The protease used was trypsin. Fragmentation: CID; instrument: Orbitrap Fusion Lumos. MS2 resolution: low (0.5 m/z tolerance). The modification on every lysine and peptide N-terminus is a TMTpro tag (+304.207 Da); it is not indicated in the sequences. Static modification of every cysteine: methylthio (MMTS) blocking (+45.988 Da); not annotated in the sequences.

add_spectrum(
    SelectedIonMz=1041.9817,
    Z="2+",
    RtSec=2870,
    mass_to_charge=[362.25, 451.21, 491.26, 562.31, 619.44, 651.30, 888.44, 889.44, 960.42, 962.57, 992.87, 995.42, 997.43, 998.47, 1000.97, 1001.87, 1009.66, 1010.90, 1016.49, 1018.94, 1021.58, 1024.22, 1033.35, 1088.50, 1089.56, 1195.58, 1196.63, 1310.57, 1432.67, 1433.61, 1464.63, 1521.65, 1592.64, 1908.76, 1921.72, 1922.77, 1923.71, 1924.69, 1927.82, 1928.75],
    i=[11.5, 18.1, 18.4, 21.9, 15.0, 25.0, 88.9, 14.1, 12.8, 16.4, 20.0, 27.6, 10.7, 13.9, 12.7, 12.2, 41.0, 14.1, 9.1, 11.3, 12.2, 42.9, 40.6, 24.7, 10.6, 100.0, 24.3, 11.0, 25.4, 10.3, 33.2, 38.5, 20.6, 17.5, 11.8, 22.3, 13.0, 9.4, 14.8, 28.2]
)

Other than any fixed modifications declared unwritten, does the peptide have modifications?
No modifications to list.

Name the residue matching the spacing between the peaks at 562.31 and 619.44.
Gap of 57.13 observed, consistent with residue mass 57.02 for glycine (G).

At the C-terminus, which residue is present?
R (arginine).

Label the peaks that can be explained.
y_3 +FER = 451.21 | y_5 +AE = 651.30 | y_8 +SQE = 995.42 | y_10 +AE = 1195.58 | y_11 +D = 1310.57 | y_13 +PG = 1464.63 | y_14 +G = 1521.65 | y_15 +A = 1592.64 | b_1 +G = 362.25 | b_2 +E = 491.26 | b_3 +A = 562.31 | b_4 +G = 619.44 | b_7 +PGD = 888.44 | b_9 +AE = 1088.50 | b_12 +SQE = 1432.67 | b_16 = 1908.76 | p-H2O²⁺ = 1033.35 | b_7 isotope = 889.44 | b_9 isotope = 1089.56 | y_10 isotope = 1196.63 | b_12 isotope = 1433.61

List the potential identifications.
GEAGPGDAESQEAEFER (0.99)